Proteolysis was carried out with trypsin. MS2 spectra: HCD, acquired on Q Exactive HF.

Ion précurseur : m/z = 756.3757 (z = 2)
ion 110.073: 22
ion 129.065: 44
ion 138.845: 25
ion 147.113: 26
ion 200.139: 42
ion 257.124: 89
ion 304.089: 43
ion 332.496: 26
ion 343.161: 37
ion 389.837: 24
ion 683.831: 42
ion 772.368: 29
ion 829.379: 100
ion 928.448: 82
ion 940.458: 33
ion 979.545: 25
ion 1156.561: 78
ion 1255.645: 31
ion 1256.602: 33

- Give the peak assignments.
  147.11 [y1], 772.37 [y7], 829.38 [y8], 928.45 [y9], 1156.56 [y11], 1255.65 [y12], 129.07 [b2], 257.12 [b3], 683.83 [y13-NH3 2+], 343.16 [QVD internal], 110.07 [imm H]

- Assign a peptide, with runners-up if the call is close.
  GAQVDIVGHTDNTGK
Posterior probability: 99%

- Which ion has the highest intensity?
  At m/z 829.379 the ion is y8, which denotes the last 8 residues (GHTDNTGK), charge 1+.

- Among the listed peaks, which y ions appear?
  y1, y7, y8, y9, y11 and y12.

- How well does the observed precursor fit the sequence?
  The error is -0.5 ppm, given a calculated m/z of 756.3761.

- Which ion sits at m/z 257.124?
  Assignment for m/z 257.124: b3, i.e. the first 3 residues (GAQ), charge 1+.